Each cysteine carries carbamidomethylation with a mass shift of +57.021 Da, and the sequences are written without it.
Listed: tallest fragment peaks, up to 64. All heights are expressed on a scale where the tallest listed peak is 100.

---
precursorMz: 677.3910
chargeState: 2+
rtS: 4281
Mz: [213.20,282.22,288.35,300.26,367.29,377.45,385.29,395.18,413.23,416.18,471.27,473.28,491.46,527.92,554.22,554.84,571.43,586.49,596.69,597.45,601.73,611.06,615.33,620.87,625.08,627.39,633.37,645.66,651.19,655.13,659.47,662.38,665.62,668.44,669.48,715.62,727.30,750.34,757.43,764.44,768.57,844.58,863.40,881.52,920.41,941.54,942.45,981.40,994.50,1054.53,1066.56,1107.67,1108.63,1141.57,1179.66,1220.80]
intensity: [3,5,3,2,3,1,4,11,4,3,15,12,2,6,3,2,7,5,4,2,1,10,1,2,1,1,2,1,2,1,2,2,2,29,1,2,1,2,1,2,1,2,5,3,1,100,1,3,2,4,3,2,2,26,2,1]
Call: LVSLPEEIGQLR (confidence 99%)
Modified residues: none | Precursor error: +0.8 ppm | Share of listed intensity explained: 80% | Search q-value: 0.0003 | Observed mass: 1352.767 Da
Matched peaks: 288.35 is y2, 416.18 is y3, 473.28 is y4, 586.49 is y5, 941.54 is y8, 471.27 is y8++, 1054.53 is y9, 527.92 is y9++, 1141.57 is y10, 571.43 is y10++, 620.87 is y11++, 213.20 is b2, 300.26 is b3, 413.23 is b4, 881.52 is b8, 1066.56 is b10, 1179.66 is b11, 282.22 is b3-H2O, 395.18 is b4-H2O, 750.34 is b7-H2O, 863.40 is b8-H2O, 385.29 is a4, 668.44 is parent-H2O++, 942.45 is y8 13C

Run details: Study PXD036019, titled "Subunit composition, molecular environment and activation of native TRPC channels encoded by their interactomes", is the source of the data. Species listed for the study: Mus musculus and Rattus norvegicus. Sample conditions: material: brain plasma membrane-enriched fraction; extract: solubilised in ComplexioLyte CL-91. The enzyme used for digestion was trypsin. Fragment tolerance: 0.5 m/z.